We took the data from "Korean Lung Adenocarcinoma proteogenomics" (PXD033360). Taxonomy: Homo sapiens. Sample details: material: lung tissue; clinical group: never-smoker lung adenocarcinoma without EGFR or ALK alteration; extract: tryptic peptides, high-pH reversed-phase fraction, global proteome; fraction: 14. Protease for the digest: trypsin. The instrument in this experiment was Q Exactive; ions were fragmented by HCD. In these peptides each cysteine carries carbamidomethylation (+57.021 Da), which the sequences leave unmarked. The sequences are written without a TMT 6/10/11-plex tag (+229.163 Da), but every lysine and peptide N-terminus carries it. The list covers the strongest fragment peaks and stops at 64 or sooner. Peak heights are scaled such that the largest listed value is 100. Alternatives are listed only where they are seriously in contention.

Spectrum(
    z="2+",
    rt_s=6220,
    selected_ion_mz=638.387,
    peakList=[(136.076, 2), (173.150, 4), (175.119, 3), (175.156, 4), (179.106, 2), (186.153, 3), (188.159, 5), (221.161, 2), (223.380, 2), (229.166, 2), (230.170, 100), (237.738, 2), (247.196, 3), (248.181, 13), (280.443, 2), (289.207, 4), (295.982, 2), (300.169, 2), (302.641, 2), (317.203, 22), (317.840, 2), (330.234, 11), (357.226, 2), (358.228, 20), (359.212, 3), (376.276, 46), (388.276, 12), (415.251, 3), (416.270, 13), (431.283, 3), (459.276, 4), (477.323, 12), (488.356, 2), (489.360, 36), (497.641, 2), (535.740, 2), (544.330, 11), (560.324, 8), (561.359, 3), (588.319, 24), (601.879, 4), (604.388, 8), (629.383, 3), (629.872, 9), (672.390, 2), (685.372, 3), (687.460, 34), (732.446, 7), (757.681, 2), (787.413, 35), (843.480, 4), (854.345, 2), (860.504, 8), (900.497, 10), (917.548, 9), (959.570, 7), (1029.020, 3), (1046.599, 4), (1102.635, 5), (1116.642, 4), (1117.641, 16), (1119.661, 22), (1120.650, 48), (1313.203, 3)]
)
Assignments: 376.276: y1; 489.360: y2; 604.388: y3; 732.446: y4; 860.504: y5; 959.570: y6; 317.203: b1; 416.270: b2; 544.330: b3; 672.390: b4; 787.413: b5; 900.497: b6; 843.480: y5-NH3; 289.207: a1; 388.276: a2; 629.383: parent-H2O++; 629.872: parent-NH3++; 230.170: whole tag
Match: SVQQDIK (prob. 99%)
PTMs: only the fixed ones; Matched intensity: 52%; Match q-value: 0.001; From protein: Endoplasmic reticulum chaperone BiP (HSPA5, P11021); Organism: Homo sapiens; Peptide ends: one end was not made by the enzyme; Residues the ladder does not order: none